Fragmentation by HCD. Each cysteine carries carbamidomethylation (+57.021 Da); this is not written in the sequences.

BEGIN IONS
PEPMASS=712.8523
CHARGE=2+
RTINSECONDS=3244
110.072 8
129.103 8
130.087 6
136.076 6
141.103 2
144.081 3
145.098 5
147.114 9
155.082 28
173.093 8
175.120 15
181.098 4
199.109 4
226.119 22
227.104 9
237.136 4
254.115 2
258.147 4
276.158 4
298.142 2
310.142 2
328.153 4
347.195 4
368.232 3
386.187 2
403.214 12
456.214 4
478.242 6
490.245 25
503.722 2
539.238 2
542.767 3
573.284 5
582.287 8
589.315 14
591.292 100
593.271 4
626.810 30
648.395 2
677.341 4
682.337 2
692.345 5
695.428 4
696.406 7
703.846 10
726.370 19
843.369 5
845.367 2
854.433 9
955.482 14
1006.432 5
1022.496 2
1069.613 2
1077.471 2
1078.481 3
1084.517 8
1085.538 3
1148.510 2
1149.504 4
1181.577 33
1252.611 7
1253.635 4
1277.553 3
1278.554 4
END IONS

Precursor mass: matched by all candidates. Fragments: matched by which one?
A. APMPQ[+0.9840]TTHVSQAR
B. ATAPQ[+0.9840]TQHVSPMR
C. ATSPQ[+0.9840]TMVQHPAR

Candidate B. b and y ions matched to peaks: 2 for A, 17 for B and 5 for C.

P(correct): 0.99
Annotation:
* 175.12 = y1
* 403.21 = y3
* 490.25 = y4
* 589.32 = y5
* 726.37 = y6
* 854.43 = y7
* 955.48 = y8
* 478.24 = y8++
* 1084.52 = y9
* 542.77 = y9++
* 1181.58 = y10
* 591.29 = y10++
* 1252.61 = y11
* 626.81 = y11++
* 677.34 = y12++
* 173.09 = b2
* 1022.50 = b10
* 386.19 = y3-NH3
* 582.29 = y10-H2O++
* 155.08 = b2-H2O
* 226.12 = b3-H2O
* 145.10 = a2
* 703.85 = prec-H2O++
* 199.11 = int(PQ[+0.9840]-CO)
* 227.10 = int(PQ[+0.9840])
* 237.14 = int(HV)
* 298.14 = int(APQ[+0.9840])
* 310.14 = int(PQ[+0.9840]T-H2O)
* 328.15 = int(PQ[+0.9840]T)
* 456.21 = int(PQ[+0.9840]TQ)
* 593.27 = int(PQ[+0.9840]TQH)
* 110.07 = imm H